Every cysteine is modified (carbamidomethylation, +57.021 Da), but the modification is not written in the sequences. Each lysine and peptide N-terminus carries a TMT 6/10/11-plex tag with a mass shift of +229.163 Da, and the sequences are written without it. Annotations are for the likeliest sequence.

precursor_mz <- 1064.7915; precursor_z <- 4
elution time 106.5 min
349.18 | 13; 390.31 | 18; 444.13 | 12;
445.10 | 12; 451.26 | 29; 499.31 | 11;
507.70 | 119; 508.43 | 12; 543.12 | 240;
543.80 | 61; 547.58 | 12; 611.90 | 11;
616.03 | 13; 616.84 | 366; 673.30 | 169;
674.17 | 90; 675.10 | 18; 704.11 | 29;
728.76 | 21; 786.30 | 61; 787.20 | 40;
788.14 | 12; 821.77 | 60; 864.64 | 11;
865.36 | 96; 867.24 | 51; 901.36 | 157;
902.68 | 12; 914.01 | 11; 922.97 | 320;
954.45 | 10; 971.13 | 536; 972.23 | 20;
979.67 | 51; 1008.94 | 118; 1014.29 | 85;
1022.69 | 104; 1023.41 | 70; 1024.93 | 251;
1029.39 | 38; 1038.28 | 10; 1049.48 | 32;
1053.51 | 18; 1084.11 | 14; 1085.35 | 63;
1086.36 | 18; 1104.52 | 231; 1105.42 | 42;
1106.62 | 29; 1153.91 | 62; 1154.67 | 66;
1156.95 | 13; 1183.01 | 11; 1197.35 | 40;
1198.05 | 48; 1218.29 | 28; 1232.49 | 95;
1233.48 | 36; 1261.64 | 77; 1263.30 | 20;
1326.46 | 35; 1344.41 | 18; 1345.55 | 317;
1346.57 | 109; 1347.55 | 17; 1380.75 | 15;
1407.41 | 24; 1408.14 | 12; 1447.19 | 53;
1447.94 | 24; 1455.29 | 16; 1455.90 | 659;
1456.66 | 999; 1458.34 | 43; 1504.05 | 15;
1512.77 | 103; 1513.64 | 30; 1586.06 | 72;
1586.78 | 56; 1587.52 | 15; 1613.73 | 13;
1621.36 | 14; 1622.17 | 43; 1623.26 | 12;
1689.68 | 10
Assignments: 1456.66 is y10 | 728.76 is y10 2+ | 786.30 is y11 2+ +D | 821.77 is y12 2+ +A | 865.36 is y13 2+ +S | 922.97 is y14 2+ +D | 1022.69 is y16 2+ +SL | 1104.52 is y17 2+ +Y | 1153.91 is y18 2+ +V | 1218.29 is y19 2+ +Q | 1261.64 is y20 2+ +S | 1407.41 is y22 2+ +YE | 1455.90 is y23 2+ +P | 971.13 is y23 3+ | 1512.77 is y24 2+ +L | 1008.94 is y24 3+ | 1586.06 is y25 2+ +F | 901.36 is b6 | 507.70 is b7 2+ +I | 1085.35 is b8 +A | 543.12 is b8 2+ | 1232.49 is b9 +F | 616.84 is b9 2+ | 1345.55 is b10 +L | 673.30 is b10 2+ | 1024.93 is b16 2+ | 1447.19 is y23-H2O 2+ | 1086.36 is b8 iso1 | 1233.48 is b9 iso1 | 1346.57 is b10 iso1
Interpretation: TLTEINIAFLPYESQVYSLDSADSFQSFYSPHK
Estimated confidence: confident, 99%
PTMs: only the fixed ones
Calculated monoisotopic mass: 4255.1407 Da
Precursor error: -0.9 ppm
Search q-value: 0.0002
Measured neutral mass: 4255.137 Da
Order not fixed by the main ion series: T1-N6, Y12-E13, S18-L19, S24-K33

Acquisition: This one is from Mus musculus. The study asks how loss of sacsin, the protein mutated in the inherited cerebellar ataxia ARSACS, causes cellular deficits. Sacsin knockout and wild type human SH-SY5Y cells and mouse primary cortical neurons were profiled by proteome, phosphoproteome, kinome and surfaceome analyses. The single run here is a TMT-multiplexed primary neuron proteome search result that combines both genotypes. Proteins were digested with trypsin. MS2 fragmentation method: CID. Fragment masses are of low resolution, good to about 0.5 m/z.